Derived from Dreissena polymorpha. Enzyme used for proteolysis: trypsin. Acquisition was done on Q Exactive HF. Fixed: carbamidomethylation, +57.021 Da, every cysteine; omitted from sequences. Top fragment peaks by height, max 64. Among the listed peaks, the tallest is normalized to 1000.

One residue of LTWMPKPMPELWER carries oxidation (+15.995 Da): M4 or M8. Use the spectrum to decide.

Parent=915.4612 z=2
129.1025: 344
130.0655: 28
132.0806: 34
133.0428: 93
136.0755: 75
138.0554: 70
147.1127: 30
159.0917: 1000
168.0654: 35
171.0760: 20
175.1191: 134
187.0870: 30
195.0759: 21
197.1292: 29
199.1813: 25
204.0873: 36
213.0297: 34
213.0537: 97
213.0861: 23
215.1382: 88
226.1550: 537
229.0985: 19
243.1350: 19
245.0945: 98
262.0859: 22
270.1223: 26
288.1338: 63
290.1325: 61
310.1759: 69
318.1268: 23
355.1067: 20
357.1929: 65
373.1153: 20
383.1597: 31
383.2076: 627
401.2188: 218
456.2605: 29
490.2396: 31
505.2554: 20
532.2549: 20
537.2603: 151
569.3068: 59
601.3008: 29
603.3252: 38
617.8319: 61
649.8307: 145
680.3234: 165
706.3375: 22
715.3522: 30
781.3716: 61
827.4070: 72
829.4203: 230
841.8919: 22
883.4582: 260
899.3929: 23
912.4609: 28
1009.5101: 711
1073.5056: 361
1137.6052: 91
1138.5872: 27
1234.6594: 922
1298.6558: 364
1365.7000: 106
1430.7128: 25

The answer is M8, corresponding to LTWMPKPM(ox)PELWER. ion(s): y8++ at 537.2603, y8 at 1073.5056 and y10 at 1298.6558 | fits: M8 | does not fit: M4.

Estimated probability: 99%
Explained peaks:
m/z 159.0917: imm W
m/z 175.1191: y1
m/z 197.1292: b2-H2O
m/z 215.1382: b2
m/z 226.1550: int PK
m/z 229.0985: int MP
m/z 243.1350: int EL
m/z 245.0945: int PM(ox)
m/z 270.1223: int TW-H2O
m/z 288.1338: int TW
m/z 290.1325: int WM-CO
m/z 318.1268: int WM
m/z 357.1929: int MPK
m/z 383.2076: b3-H2O
m/z 401.2188: b3
m/z 490.2396: y3
m/z 505.2554: y8-CH4SO++
m/z 532.2549: b4
m/z 537.2603: y8++
m/z 569.3068: y9-CH4SO++
m/z 601.3008: y9++
m/z 603.3252: y4
m/z 617.8319: y10-CH4SO++
m/z 649.8307: y10++
m/z 715.3522: y11++
m/z 829.4203: y6
m/z 883.4582: p-CH4SO++
m/z 912.4609: y7-CH4SO
m/z 1009.5101: y8-CH4SO
m/z 1073.5056: y8
m/z 1137.6052: y9-CH4SO
m/z 1234.6594: y10-CH4SO
m/z 1298.6558: y10
m/z 1365.7000: y11-CH4SO